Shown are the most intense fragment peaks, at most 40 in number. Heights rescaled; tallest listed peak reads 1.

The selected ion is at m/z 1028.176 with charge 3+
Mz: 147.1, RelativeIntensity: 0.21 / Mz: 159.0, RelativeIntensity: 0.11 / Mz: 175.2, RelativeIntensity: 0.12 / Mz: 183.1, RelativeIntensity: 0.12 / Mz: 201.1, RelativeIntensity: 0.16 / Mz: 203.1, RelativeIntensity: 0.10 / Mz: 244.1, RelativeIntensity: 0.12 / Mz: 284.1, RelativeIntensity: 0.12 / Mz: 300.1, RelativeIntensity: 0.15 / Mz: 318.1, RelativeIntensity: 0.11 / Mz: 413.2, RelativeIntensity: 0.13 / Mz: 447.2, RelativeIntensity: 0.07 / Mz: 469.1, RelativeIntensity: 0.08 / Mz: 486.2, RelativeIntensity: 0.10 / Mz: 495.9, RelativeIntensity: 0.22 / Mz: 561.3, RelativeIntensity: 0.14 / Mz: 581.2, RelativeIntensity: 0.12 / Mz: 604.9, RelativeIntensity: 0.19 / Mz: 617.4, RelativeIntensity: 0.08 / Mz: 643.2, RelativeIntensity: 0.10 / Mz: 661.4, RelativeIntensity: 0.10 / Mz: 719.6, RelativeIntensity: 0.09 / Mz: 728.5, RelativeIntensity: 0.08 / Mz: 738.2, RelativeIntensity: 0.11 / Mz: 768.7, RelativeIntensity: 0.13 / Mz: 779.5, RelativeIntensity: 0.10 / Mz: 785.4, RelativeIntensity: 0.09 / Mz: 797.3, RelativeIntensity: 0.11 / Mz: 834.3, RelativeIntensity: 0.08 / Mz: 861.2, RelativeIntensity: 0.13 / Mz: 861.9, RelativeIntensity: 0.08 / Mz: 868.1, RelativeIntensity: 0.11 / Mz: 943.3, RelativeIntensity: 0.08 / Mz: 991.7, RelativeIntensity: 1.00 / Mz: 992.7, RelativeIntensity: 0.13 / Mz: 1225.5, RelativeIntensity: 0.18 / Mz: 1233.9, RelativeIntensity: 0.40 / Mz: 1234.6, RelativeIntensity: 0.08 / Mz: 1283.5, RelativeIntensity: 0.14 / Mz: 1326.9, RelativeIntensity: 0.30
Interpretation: LSTESVQDQLPYSVTLISMPATTEC(cam)RR
Assignment confidence: 99%
PTMs: carbamidomethylation on C25
Molecular formula: C130H216N36O46S2
Calculated mass: 3081.5111 Da
Intensity explained: 59%
Backbone bonds with an ion: 13 of 26
Measured neutral mass: 3081.506 Da
Interpreted peaks:
Mz: 147.1, RelativeIntensity: 0.21, ion: ? / Mz: 159.0, RelativeIntensity: 0.11, ion: ? / Mz: 175.2, RelativeIntensity: 0.12, ion: y1 / Mz: 183.1, RelativeIntensity: 0.12, ion: b2-H2O / Mz: 201.1, RelativeIntensity: 0.16, ion: b2 / Mz: 203.1, RelativeIntensity: 0.10, ion: ? / Mz: 244.1, RelativeIntensity: 0.12, ion: ? / Mz: 284.1, RelativeIntensity: 0.12, ion: b3-H2O / Mz: 300.1, RelativeIntensity: 0.15, ion: ? / Mz: 318.1, RelativeIntensity: 0.11, ion: ? / Mz: 413.2, RelativeIntensity: 0.13, ion: b4-H2O / Mz: 447.2, RelativeIntensity: 0.07, ion: y7 2+ / Mz: 469.1, RelativeIntensity: 0.08, ion: ? / Mz: 486.2, RelativeIntensity: 0.10, ion: ? / Mz: 495.9, RelativeIntensity: 0.22, ion: y8 2+ / Mz: 561.3, RelativeIntensity: 0.14, ion: y9 2+ / Mz: 581.2, RelativeIntensity: 0.12, ion: ? / Mz: 604.9, RelativeIntensity: 0.19, ion: y10 2+ / Mz: 617.4, RelativeIntensity: 0.08, ion: b6 / Mz: 643.2, RelativeIntensity: 0.10, ion: ? / Mz: 661.4, RelativeIntensity: 0.10, ion: y11 2+ or y17 3+ / Mz: 719.6, RelativeIntensity: 0.09, ion: ? / Mz: 728.5, RelativeIntensity: 0.08, ion: ? / Mz: 738.2, RelativeIntensity: 0.11, ion: ? / Mz: 768.7, RelativeIntensity: 0.13, ion: y13 2+ / Mz: 779.5, RelativeIntensity: 0.10, ion: ? / Mz: 785.4, RelativeIntensity: 0.09, ion: ? / Mz: 797.3, RelativeIntensity: 0.11, ion: ? / Mz: 834.3, RelativeIntensity: 0.08, ion: ? / Mz: 861.2, RelativeIntensity: 0.13, ion: ? / Mz: 861.9, RelativeIntensity: 0.08, ion: y15 2+ / Mz: 868.1, RelativeIntensity: 0.11, ion: ? / Mz: 943.3, RelativeIntensity: 0.08, ion: y16 2+ / Mz: 991.7, RelativeIntensity: 1.00, ion: y17 2+ / Mz: 992.7, RelativeIntensity: 0.13, ion: ? / Mz: 1225.5, RelativeIntensity: 0.18, ion: ? / Mz: 1233.9, RelativeIntensity: 0.40, ion: y21 2+ / Mz: 1234.6, RelativeIntensity: 0.08, ion: ? / Mz: 1283.5, RelativeIntensity: 0.14, ion: y22 2+ / Mz: 1326.9, RelativeIntensity: 0.30, ion: y23 2+

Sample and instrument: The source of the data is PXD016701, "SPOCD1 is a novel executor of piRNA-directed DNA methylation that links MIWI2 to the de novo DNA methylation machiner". Sample species: Mus musculus. The sample: material: foetal testis; time: embryonic day 16.5; genotype: Spocd1 HA-tagged (Spocd1HA/+); treatment: benzonase; extract: anti-HA immunoprecipitation. Digestion: trypsin. The instrument was Orbitrap Fusion Lumos, and the fragmentation method was HCD. Fragments were measured at unit resolution, so match them within 0.5 m/z.